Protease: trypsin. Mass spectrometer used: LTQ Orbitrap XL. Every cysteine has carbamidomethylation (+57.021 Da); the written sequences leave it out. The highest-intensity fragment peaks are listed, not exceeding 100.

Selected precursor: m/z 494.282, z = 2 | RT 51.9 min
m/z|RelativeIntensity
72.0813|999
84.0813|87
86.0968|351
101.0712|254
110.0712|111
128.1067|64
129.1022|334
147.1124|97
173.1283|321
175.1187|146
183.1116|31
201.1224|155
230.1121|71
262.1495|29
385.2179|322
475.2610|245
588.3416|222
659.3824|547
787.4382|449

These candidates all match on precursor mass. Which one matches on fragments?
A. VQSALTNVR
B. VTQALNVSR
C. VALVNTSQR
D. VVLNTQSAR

B: VTQALNVSR. Number of matched b and y ions: 1 for A, 7 for B, 1 for C and 1 for D.

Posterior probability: 99%
Identified fragments: Imm-V 72.08 | y6+ 659.38 | y7+ 787.44 | Imm-L/I 86.10 | y7-H2O++ 385.22 | a2+ 173.13 | Imm-Q 101.07 | y4+ 475.26 | y5+ 588.34 | b2+ 201.12 | y1+ 175.12 | internal-TQ 230.11 | b2-H2O+ 183.11 | y2+ 262.15